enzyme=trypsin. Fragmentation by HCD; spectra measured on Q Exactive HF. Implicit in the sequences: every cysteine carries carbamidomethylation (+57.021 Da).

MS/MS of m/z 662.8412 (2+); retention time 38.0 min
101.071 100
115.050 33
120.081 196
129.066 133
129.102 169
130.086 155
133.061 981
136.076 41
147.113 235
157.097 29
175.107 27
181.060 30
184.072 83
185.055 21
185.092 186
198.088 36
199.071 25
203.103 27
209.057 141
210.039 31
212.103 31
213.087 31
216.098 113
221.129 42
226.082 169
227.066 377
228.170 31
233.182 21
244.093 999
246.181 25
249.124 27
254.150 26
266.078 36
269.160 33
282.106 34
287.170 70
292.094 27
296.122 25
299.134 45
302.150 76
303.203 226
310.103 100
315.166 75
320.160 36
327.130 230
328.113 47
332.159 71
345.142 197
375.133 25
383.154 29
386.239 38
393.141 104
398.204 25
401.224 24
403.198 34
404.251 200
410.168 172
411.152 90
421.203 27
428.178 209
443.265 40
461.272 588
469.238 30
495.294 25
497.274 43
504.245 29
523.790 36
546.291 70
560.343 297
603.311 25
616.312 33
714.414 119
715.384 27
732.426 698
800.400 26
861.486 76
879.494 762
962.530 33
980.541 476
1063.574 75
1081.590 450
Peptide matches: {"DQTTFATVGTGVK": "99%"}
Elemental formula: C57H93N15O21 | Precursor mass error: +0.6 ppm | Share of listed intensity explained: 73% | Precursor neutral mass: 1323.668 Da | Residues whose order the peaks leave open: D1-Q2, A6-T7
Labelled peaks:
y1: 147.113
y2: 246.181
y3: 303.203
y4: 404.251
y5: 461.272
y6: 560.343
y8: 732.426
y9: 879.494
y10: 980.541
y11: 1081.590
b2: 244.093
b3: 345.142
y1-H2O: 129.102
y1-NH3: 130.086
y2-H2O: 228.170
y4-H2O: 386.239
y5-H2O: 443.265
y8-H2O: 714.414
y9-H2O: 861.486
y10-H2O: 962.530
y11-H2O: 1063.574
b2-H2O: 226.082
b2-NH3: 227.066
b3-H2O: 327.130
b3-NH3: 328.113
b4-H2O: 428.178
a2: 216.098
internal VG: 157.097
internal TT-CO: 175.107
internal TT-H2O: 185.092
internal TT: 203.103
internal TF-CO: 221.129
internal TF: 249.124
internal TFA-H2O: 302.150
internal VGTG: 315.166
internal TFA: 320.160
imm. Q: 101.071
imm. F: 120.081